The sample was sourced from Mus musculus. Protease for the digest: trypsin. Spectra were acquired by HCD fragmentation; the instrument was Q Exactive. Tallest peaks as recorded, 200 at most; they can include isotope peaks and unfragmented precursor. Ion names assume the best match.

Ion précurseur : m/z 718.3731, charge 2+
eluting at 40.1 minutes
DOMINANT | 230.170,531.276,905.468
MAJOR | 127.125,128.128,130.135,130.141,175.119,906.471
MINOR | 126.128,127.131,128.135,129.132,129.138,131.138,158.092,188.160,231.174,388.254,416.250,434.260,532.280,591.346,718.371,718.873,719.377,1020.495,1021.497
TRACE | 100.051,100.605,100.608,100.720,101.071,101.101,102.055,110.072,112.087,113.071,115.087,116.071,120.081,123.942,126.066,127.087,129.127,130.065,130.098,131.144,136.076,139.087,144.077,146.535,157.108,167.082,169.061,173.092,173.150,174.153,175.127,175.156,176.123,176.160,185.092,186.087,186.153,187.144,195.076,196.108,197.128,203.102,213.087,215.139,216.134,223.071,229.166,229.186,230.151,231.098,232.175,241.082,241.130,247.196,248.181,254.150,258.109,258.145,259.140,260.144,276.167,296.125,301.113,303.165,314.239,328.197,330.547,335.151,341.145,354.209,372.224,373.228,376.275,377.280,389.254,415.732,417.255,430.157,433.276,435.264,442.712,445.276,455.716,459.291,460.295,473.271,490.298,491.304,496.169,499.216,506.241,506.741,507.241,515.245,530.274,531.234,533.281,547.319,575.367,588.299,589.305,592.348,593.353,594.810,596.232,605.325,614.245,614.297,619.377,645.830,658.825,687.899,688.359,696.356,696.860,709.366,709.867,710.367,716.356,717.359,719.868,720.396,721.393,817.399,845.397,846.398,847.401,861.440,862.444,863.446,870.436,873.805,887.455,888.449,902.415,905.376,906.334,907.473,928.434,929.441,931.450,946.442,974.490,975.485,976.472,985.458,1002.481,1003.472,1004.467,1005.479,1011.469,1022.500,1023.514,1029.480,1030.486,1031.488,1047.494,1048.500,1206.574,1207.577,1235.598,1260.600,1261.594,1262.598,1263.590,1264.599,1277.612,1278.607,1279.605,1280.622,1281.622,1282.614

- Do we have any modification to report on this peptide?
  Yes, record a TMT 6/10/11-plex tag on the N-terminus and deamidation on N2.

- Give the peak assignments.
  imm. Q = 101.071 | imm. E = 102.055 | imm. R-NH3 = 112.087 | reporter = 126.128 | reporter = 127.125 | reporter = 127.131 | reporter = 128.128 | reporter = 128.135 | reporter = 129.127 | reporter = 129.132 | reporter = 129.138 | reporter = 130.135 | reporter = 130.141 | reporter = 131.138 | reporter = 131.144 | y1-H2O = 157.108 | y1-NH3 = 158.092 | y1 = 175.119 | y1 M+1 = 176.123 | internal TT-H2O = 185.092 | internal GQ = 186.087 | internal TL-CO = 187.144 | internal TL-H2O = 197.128 | internal TT = 203.102 | internal ET-H2O = 213.087 | internal TL = 215.139 | whole tag = 230.170 | internal ET = 231.098 | whole tag M+1 = 231.174 | whole tag M+2 = 232.175 | internal QE = 258.109 | y2-NH3 = 259.140 | y2-NH3 M+1 = 260.144 | y2 = 276.167 | internal N(deam)GQ = 301.113 | y3-NH3 = 372.224 | y3-NH3 M+1 = 373.228 | a1 = 388.254 | a1 M+1 = 389.254 | b1 = 416.250 | b1 M+1 = 417.255 | internal N(deam)GQE = 430.157 | y4-NH3 = 473.271 | y4 = 490.298 | y4 M+1 = 491.304 | b2 = 531.276 | b2 M+1 = 532.280 | b2 M+2 = 533.281 | b3 = 588.299 | b3 M+1 = 589.305 | y5 = 591.346 | y5 M+1 = 592.348 | y5 M+2 = 593.353 | a4 = 688.359 | precursor-H2O²⁺ = 709.366 | b4 = 716.356 | b4 M+1 = 717.359 | precursor²⁺ = 718.371 | precursor²⁺ M+1 = 718.873 | precursor²⁺ M+2 = 719.377 | a5 = 817.399 | b5 = 845.397 | b5 M+1 = 846.398 | b5 M+2 = 847.401 | y8-H2O = 887.455 | y8-NH3 = 888.449 | y8 = 905.468 | y8 M+1 = 906.471 | y8 M+2 = 907.473 | b6-H2O = 928.434 | b6-H2O M+1 = 929.441 | b6 = 946.442 | y9-H2O = 1002.481 | y9-NH3 = 1003.472 | y9-NH3 M+1 = 1004.467 | y9-NH3 M+2 = 1005.479 | y9 = 1020.495 | y9 M+1 = 1021.497 | y9 M+2 = 1022.500 | b7-H2O = 1029.480 | b7-H2O M+1 = 1030.486 | b7-H2O M+2 = 1031.488 | b7 = 1047.494 | b7 M+1 = 1048.500

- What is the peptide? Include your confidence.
  * (tmt)-WN(deam)GQETTLTR	99%

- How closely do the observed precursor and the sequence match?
  Theory gives m/z 718.3726; the error is then +0.7 ppm.